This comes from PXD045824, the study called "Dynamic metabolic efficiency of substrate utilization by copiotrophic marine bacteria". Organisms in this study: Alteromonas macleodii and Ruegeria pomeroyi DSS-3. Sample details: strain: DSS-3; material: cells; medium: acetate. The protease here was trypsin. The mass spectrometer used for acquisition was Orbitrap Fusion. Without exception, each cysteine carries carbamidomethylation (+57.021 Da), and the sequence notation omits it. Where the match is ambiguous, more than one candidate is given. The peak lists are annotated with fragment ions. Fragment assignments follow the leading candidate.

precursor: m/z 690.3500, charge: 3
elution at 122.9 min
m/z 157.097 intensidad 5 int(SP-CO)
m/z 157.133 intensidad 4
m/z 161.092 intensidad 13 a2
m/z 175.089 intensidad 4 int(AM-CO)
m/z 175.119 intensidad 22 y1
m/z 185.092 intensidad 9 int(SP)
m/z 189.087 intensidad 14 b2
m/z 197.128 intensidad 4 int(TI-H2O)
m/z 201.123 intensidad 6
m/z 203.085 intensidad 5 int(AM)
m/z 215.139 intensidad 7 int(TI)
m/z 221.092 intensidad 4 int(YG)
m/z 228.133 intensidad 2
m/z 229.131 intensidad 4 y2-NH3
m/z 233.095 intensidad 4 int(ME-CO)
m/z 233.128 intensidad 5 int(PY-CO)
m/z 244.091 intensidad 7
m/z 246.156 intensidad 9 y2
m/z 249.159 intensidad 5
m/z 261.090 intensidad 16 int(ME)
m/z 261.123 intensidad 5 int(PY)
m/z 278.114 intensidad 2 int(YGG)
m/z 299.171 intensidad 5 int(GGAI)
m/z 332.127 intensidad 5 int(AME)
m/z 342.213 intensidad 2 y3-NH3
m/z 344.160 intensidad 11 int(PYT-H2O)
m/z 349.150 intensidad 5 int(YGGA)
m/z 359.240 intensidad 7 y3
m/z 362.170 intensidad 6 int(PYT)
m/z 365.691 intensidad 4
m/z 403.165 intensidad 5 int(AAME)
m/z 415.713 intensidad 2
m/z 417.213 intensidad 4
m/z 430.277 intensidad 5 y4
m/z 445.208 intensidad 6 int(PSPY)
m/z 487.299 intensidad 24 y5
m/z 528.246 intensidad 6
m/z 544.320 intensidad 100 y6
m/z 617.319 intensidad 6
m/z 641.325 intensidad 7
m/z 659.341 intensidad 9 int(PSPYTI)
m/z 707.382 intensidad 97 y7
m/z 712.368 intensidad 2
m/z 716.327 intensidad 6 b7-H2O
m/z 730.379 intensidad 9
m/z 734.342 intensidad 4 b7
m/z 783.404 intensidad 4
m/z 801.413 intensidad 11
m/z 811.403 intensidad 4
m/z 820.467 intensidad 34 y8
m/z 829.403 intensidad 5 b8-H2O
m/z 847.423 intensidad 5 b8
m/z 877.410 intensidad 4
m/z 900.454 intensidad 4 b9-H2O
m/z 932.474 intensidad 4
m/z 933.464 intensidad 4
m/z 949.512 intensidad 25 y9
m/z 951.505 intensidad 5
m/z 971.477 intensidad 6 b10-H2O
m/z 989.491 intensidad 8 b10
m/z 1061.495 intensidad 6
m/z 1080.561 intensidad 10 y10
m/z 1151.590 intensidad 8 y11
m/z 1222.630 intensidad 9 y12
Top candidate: TSPSPYTIAAMEIYGGAIAR
Assignment confidence: secure, 99%
Formula: C92H145N23O29S
Precursor error: -0.8 ppm
Intensity explained: 84%
Cleavages seen: 14 of 19
Protein's organism: Ruegeria pomeroyi